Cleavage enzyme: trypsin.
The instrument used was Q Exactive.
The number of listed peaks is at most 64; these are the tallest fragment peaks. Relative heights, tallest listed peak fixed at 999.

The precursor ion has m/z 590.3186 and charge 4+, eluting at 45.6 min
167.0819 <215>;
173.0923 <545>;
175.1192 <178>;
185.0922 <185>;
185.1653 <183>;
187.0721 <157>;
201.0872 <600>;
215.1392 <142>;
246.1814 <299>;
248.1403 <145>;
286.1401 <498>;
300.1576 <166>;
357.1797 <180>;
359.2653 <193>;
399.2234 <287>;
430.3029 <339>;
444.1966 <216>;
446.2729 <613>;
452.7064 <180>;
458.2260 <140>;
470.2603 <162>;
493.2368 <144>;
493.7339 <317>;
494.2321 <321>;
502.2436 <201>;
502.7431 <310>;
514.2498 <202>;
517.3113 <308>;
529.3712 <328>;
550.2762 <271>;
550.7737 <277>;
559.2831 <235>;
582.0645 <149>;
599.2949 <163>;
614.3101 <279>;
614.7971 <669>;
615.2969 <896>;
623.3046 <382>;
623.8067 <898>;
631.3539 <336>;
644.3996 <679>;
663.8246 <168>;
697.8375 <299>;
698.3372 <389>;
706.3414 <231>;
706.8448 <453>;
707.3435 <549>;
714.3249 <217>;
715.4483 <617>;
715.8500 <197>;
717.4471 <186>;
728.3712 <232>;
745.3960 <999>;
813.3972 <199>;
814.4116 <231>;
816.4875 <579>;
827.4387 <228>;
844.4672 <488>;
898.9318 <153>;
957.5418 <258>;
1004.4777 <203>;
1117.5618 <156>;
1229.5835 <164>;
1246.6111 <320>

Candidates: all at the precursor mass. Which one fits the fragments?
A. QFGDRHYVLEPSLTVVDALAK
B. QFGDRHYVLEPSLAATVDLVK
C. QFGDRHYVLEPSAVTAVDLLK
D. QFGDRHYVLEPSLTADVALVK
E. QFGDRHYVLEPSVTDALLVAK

Answer: D (QFGDRHYVLEPSLTADVALVK). Counting the matched b and y ions gives 5 for A, 6 for B, 3 for C, 9 for D and 4 for E.

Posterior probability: 0.99
What each peak is:
246.1814	y2
248.1403	a2
286.1401	int(ADV)
359.2653	y3
399.2234	int(PSLT)
430.3029	y4
444.1966	b7-NH3++
452.7064	b7++
470.2603	int(PSLTA)
493.2368	b8-H2O++
502.2436	b8++
529.3712	y5
614.7971	b10-NH3++
615.2969	b10-NH3++ 13C
623.3046	b10++
644.3996	y6
706.3414	b12-H2O++
816.4875	y8
Looks chimeric with: AEVGEIDVLVNNAGITR/3 at m/z 590.65, with y1 175.1192, b2 201.0872, b3 300.1576, b4 357.1797, y4 446.2729, y5 517.3113, y6 631.3539, y7 745.3960, b8 813.3972, y8 844.4672